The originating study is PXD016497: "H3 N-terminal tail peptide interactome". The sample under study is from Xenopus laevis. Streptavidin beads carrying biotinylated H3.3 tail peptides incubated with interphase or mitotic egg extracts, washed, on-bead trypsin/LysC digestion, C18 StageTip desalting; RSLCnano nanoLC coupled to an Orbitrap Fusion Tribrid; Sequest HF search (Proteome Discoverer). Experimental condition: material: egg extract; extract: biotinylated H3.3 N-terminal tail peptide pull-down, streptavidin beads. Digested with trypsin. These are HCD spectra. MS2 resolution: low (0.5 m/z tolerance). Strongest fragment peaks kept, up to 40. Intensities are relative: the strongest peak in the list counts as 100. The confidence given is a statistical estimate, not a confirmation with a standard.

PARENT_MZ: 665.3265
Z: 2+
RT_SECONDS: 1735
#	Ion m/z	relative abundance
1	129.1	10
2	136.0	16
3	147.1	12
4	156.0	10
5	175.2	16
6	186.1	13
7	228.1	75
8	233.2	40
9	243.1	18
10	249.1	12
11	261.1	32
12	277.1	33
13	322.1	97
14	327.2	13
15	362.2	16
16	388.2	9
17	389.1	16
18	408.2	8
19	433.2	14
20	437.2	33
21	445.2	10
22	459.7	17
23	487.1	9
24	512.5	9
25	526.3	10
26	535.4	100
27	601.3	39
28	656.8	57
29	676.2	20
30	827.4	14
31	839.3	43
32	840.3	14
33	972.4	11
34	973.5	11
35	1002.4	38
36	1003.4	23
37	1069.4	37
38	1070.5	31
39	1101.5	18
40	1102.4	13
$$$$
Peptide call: INVYYNEATGGK selected as M+1 90%; else FLPSELREDSH 5%
More than one peptide fits the precursor and some of the fragments.
Chemical formula: C59H89N15O20 | Share of listed intensity explained: 44% | Observed mass: 1328.638 Da (M+1 peak) | Order taken from the database: I1-N2, N6-E7
Ion assignments, assuming the first:
m/z 129.1: y1-H2O
m/z 136.0: imm Y
m/z 147.1: y1
m/z 186.1: y2-H2O
m/z 228.1: b2
m/z 243.1: y3-H2O
m/z 261.1: y3
m/z 327.2: b3
m/z 362.2: y4
m/z 433.2: y5
m/z 656.8: precursor-NH3 2+
m/z 676.2: y7
m/z 839.3: y8
m/z 840.3: y8 iso1
m/z 1002.4: y9
m/z 1003.4: y9 iso1
m/z 1101.5: y10
m/z 1102.4: y10 iso1